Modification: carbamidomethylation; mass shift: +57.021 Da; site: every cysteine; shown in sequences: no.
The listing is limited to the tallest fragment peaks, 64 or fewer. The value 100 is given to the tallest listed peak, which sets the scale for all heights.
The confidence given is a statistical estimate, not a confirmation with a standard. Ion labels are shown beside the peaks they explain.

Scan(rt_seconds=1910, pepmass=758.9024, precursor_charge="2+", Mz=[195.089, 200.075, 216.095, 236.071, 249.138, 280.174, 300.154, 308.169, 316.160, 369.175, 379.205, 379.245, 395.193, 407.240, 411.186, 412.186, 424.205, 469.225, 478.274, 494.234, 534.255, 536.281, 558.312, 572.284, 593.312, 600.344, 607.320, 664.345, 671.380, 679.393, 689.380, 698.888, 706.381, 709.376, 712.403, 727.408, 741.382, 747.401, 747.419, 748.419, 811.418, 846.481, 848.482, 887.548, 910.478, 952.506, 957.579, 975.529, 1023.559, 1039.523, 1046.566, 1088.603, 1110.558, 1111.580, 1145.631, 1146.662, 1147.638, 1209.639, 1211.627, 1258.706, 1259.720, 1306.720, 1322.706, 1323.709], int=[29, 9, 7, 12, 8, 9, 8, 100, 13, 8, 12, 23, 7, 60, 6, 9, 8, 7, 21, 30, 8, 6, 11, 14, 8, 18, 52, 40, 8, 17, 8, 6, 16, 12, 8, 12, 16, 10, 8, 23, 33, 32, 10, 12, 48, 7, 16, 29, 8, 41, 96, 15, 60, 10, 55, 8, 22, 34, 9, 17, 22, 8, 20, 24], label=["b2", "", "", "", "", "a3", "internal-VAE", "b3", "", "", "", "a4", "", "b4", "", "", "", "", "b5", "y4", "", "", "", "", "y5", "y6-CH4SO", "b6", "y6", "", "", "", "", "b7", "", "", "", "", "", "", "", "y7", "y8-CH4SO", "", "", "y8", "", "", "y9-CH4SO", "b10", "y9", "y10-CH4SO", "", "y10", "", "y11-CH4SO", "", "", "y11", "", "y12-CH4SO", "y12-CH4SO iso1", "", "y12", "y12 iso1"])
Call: GHLVAEVFAVATM[+15.9949]R
ID confidence: 0.99
Lower-ranked matches: none
Formula: C67H109N19O19S
Precursor error: +2.3 ppm
Protein: Polyunsaturated fatty acid lipoxygenase ALOX15 (Alox15, P39654)

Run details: The analysed material came from Mus musculus. The study asks how macrophage metabolism and proteome are reprogrammed in two mouse models of beta-globin disorders: Berkeley sickle cell mice (Berk-ss) and beta-thalassemia mice (Hbbth3/+). Both are compared with background C57BL6/J mice. Spleen macrophages, liver macrophages and peripheral blood mononuclear cells were profiled by metabolomics and proteomics. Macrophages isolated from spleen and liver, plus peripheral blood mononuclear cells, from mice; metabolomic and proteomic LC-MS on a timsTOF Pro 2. Sample details: material: spleen macrophages; health: beta-thalassemia; genotype: Hbbth3/+ (heterozygous beta1/beta2 globin deletion). Digestion enzyme: trypsin. MS/MS acquired on timsTOF Pro 2.